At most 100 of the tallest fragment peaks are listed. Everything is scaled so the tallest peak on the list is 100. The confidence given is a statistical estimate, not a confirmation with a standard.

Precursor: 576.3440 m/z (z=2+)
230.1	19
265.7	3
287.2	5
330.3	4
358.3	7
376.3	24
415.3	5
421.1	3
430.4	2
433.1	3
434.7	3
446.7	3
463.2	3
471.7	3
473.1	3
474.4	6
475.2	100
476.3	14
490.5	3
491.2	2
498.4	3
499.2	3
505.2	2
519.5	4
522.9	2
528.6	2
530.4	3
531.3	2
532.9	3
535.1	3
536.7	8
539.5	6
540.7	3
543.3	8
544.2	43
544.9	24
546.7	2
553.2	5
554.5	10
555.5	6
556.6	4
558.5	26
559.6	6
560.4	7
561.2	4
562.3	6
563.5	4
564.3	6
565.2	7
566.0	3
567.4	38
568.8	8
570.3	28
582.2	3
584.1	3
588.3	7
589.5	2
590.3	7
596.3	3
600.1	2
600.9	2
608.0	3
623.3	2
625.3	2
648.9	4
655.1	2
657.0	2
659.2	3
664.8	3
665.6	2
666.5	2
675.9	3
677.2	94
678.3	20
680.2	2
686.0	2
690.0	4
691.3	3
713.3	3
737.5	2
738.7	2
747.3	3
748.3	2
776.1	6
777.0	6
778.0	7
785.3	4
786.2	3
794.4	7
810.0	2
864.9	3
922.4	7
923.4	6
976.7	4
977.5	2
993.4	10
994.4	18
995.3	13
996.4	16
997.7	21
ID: [TMT6plex]-GAGFDVK[TMT6plex]
Match probability: 95%
Modifications: a TMT 6/10/11-plex tag on the N-terminus and a TMT 6/10/11-plex tag on K7 | Formula: C47[13C]8H88N10[15N]2O14 | Monoisotopic mass: 1150.6752 Da | Bond coverage: 6 of 6 | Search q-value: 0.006
Identified fragments:
| m/z | ion |
|---|---|
| 287.2 | b1 |
| 376.3 | y1 |
| 415.3 | b3 |
| 475.2 | y2 |
| 476.3 | y2 isotope |
| 544.2 | b4-H2O |
| 562.3 | b4 |
| 567.4 | parent-H2O 2+ |
| 590.3 | y3 |
| 677.2 | b5 |
| 678.3 | b5 isotope |
| 737.5 | y4 |
| 794.4 | y5 |

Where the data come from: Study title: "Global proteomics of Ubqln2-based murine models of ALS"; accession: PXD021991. Organisms in this study: Homo sapiens and Mus musculus. The sample: material: hippocampus; tmt channels: Ubqln2 knockout and wild type littermates mixed; method: TMT10-plex SPS-MS3, Orbitrap Fusion; fraction: 8. Enzyme used for proteolysis: trypsin. How were the ions fragmented? By CID. Fragment tolerance: 0.5 m/z.